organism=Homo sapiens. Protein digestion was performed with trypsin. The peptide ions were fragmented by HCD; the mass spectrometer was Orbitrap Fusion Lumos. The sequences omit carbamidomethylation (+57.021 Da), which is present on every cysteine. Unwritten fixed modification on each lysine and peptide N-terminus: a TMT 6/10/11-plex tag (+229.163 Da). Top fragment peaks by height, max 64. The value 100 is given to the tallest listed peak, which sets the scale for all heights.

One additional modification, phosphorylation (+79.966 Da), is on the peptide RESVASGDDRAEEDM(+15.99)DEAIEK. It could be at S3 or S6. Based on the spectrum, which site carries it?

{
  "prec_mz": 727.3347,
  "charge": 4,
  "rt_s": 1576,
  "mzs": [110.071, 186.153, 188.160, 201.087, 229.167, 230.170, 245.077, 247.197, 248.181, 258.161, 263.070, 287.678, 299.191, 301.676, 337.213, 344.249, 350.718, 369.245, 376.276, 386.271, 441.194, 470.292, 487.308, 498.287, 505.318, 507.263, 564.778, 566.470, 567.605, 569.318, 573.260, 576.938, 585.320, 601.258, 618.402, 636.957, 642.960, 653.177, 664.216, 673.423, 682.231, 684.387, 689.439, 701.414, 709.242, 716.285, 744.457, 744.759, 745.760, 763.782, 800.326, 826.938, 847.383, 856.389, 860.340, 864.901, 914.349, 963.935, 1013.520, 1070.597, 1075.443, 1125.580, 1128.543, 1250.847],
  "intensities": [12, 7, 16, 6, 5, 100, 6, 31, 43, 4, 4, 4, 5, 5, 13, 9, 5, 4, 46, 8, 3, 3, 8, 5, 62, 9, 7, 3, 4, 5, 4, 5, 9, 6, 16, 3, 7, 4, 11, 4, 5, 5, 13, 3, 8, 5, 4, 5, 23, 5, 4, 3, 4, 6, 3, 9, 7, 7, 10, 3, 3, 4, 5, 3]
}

Localization to S6 is in line with b3 2+ at 301.676 and b4 at 701.414; localization to S3 is not. Site assignment: S6 (RESVAS(+79.97)GDDRAEEDM(+15.99)DEAIEK).

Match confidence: 0.99
Interpreted peaks:
- intact tag, 230.17
- b2 2+, 258.16
- b3 2+, 301.68
- y1, 376.28
- b1, 386.27
- y2-H2O, 487.31
- b2-NH3, 498.29
- y2, 505.32
- b8-H3PO4 2+, 507.26
- b9-H3PO4 2+, 564.78
- b3-NH3, 585.32
- y3, 618.40
- a4, 673.42
- b4-NH3, 684.39
- y4, 689.44
- b4, 701.41
- b14-H3PO4 2+, 864.90
- b8-H3PO4, 1013.52
- b9-H3PO4, 1128.54